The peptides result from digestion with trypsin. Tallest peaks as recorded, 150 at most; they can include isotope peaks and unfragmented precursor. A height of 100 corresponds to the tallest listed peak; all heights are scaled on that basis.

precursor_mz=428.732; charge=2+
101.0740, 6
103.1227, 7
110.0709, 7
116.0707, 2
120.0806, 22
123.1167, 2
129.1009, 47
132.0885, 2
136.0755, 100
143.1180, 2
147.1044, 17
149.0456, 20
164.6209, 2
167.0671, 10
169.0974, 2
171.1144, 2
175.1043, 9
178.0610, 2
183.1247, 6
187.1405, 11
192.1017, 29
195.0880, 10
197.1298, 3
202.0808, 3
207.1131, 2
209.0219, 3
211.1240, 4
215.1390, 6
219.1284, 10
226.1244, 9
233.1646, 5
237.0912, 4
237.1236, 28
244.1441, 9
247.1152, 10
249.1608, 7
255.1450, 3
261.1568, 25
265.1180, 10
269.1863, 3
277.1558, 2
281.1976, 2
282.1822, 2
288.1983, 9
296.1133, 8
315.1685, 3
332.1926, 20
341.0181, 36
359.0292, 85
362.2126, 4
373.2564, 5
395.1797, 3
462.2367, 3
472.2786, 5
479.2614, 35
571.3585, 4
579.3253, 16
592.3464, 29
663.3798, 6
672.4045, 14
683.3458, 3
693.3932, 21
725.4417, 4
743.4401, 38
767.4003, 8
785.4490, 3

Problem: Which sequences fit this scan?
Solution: YTIFANK
Confidence: 0.99

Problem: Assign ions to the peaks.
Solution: 120.0806 = F immonium | 129.1009 = y1-H2O | 136.0755 = Y immonium | 237.1236 = a2 | 261.1568 = y2 | 265.1180 = b2 | 315.1685 = y3-NH3 | 332.1926 = y3 | 462.2367 = y4-NH3 | 479.2614 = y4 | 592.3464 = y5 | 693.3932 = y6